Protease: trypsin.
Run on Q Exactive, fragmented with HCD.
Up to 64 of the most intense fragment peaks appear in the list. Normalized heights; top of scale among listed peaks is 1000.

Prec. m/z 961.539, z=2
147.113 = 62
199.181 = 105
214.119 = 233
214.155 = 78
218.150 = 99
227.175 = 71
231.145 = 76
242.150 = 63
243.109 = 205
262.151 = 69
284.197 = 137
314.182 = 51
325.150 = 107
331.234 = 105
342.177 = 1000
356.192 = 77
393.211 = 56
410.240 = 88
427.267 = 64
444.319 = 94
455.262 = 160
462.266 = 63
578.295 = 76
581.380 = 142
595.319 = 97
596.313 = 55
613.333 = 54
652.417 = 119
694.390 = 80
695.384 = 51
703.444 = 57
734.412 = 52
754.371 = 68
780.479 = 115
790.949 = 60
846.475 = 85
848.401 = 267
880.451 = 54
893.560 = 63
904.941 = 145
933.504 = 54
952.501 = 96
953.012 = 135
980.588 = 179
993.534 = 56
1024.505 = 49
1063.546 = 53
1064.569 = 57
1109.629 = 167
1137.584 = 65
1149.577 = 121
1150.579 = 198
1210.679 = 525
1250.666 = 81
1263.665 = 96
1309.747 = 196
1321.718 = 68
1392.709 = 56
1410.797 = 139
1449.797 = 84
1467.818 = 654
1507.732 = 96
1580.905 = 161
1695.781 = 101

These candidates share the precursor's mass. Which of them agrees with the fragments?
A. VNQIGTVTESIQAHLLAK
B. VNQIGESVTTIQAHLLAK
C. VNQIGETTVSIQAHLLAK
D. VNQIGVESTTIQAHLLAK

Option: A; peptide: VNQIGTVTESIQAHLLAK.

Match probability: 99%
Fragment matches:
| m/z | ion |
|---|---|
| 147.113 | y1+ |
| 199.181 | int LL-CO |
| 214.119 | b2+ |
| 214.155 | int QI-CO |
| 218.150 | y2+ |
| 227.175 | int LL |
| 242.150 | int QI |
| 243.109 | int NQ |
| 314.182 | a3+ |
| 325.150 | b3-NH3+ |
| 331.234 | y3+ |
| 342.177 | b3+ |
| 356.192 | int NQI |
| 427.267 | a4+ |
| 444.319 | y4+ |
| 455.262 | b4+ |
| 581.380 | y5+ |
| 595.319 | b6-H2O+ |
| 613.333 | b6+ |
| 652.417 | y6+ |
| 694.390 | b7-H2O+ |
| 734.412 | y14++ |
| 780.479 | y7+ |
| 790.949 | y15++ |
| 846.475 | y16-NH3++ |
| 893.560 | y8+ |
| 980.588 | y9+ |
| 1109.629 | y10+ |
| 1210.679 | y11+ |
| 1309.747 | y12+ |
| 1410.797 | y13+ |
| 1449.797 | y14-H2O+ |
| 1467.818 | y14+ |
| 1580.905 | y15+ |